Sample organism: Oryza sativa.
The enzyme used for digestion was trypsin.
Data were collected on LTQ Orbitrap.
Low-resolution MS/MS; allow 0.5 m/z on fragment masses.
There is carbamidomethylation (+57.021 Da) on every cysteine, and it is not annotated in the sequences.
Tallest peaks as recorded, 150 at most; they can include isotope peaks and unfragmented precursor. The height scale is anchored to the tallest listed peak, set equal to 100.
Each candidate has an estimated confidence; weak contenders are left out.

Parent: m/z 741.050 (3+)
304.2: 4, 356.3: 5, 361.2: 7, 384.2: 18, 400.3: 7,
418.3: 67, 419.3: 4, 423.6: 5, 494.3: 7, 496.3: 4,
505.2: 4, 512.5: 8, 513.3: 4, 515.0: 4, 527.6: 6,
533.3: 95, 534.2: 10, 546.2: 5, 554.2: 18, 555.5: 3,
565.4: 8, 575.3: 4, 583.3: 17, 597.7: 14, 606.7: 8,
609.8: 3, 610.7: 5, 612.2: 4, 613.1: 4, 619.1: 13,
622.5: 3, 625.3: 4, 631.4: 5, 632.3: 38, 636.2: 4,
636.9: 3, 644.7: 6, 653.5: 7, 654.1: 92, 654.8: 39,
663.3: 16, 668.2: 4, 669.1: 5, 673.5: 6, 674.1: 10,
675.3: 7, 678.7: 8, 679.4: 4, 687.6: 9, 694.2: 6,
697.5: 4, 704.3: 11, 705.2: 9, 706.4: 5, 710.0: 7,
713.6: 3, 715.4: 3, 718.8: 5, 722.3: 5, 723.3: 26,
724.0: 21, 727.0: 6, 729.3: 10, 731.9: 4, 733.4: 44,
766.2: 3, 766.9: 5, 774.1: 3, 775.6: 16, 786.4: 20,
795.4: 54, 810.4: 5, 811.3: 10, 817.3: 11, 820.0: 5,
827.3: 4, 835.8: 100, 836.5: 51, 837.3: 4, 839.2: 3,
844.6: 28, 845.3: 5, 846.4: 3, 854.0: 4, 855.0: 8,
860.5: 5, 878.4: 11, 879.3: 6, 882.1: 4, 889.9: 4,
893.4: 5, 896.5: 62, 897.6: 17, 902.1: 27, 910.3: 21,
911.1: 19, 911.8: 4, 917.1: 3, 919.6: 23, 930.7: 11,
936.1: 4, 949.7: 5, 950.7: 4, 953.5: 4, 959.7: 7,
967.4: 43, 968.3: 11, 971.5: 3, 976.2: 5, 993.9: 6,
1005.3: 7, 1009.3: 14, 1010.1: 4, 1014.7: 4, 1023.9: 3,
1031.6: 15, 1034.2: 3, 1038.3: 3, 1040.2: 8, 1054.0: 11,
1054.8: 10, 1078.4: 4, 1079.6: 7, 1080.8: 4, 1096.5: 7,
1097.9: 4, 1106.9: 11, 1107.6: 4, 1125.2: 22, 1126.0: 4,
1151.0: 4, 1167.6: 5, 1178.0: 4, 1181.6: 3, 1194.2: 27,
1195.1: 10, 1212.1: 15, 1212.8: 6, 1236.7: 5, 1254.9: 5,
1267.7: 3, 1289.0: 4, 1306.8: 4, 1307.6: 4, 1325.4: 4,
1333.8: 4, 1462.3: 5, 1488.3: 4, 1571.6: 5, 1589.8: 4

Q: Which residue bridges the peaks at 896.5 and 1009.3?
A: Peak-to-peak difference 112.8; matches leucine or isoleucine (L/I), residue mass 113.1.

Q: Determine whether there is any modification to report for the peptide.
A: No, none.

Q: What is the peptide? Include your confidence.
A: AAAGLGAAASLLSASLYTVDGGER 0.99

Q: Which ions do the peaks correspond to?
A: 304.2 is y2 | 361.2 is y3 | 384.2 is b5 | 418.3 is y4 | 419.3 is y4 M+1 | 533.3 is y5 | 534.2 is y5 M+1 | 583.3 is b8 | 606.7 is b15²⁺ | 632.3 is y6 | 654.1 is b9 or b16-H2O²⁺ | 663.3 is b16²⁺ | 723.3 is b10-H2O | 733.4 is y7 | 786.4 is b18-H2O²⁺ | 795.4 is b18²⁺ | 835.8 is b19-H2O²⁺ | 878.4 is y8-H2O | 879.3 is y8-H2O M+1 | 896.5 is y8 | 897.6 is y8 M+1 | 919.6 is y19²⁺ | 967.4 is b12 | 968.3 is b12 M+1 | 1009.3 is y9 | 1010.1 is y9 M+1 | 1054.8 is b13 | 1096.5 is y10 | 1167.6 is y11 | 1589.8 is b18

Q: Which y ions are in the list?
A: y2, y3, y4, y5, y6, y7, y8, y9, y10, y11 and y19.

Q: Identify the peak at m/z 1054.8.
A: That peak, m/z 1054.8, is b13: the first 13 residues (AAAGLGAAASLLS), charge 1+.

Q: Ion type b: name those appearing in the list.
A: b5, b8, b12, b13, b15, b16 and b18.

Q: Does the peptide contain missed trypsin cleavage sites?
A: None.